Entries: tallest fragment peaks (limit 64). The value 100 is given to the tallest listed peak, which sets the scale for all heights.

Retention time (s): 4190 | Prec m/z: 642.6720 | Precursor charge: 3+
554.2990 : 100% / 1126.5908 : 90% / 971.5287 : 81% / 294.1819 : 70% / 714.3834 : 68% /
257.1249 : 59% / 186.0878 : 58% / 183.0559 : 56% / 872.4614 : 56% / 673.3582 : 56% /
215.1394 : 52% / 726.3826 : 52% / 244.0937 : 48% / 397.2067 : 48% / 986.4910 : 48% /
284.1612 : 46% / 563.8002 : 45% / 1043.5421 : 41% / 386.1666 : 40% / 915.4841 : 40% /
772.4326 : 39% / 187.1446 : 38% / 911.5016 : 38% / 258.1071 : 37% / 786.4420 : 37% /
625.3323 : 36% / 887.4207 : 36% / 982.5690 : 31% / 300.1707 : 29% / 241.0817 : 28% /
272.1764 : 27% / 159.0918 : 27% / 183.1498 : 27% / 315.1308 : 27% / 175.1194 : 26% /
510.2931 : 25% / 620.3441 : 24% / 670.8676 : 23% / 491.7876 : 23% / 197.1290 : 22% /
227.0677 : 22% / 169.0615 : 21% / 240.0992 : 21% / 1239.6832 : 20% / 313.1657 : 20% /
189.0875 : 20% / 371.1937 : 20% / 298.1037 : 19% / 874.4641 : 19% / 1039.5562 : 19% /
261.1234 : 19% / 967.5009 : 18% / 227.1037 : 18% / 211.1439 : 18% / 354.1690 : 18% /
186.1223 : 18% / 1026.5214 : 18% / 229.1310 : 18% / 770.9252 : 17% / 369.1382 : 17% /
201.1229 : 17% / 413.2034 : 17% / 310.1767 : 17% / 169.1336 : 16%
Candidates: {"AGQEISTISQK[Carbamidomethyl]TAPYFK": "leaning"}
Ion assignments: 229.1310 [a3], 240.0992 [b3-NH3], 257.1249 [b3], 294.1819 [y2], 315.1308 [internal GQE], 369.1382 [b4-NH3], 371.1937 [internal QEI], 386.1666 [b4], 554.2990 [y4], 563.8002 [y9 2+], 620.3441 [y10 2+], 625.3323 [y5], 670.8676 [y11 2+], 714.3834 [y12 2+], 726.3826 [y6], 770.9252 [y13 2+], 911.5016 [y7], 1039.5562 [y8], 1126.5908 [y9], 1239.6832 [y10]

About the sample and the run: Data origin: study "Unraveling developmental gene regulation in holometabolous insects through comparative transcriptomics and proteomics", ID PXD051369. Sample source (organism): Bombyx mori. Sample conditions: material: whole animal; time: egg, freshly laid (white); stage: egg. The sample was digested using trypsin. Spectra were acquired by HCD fragmentation; the instrument was Orbitrap Exploris 480.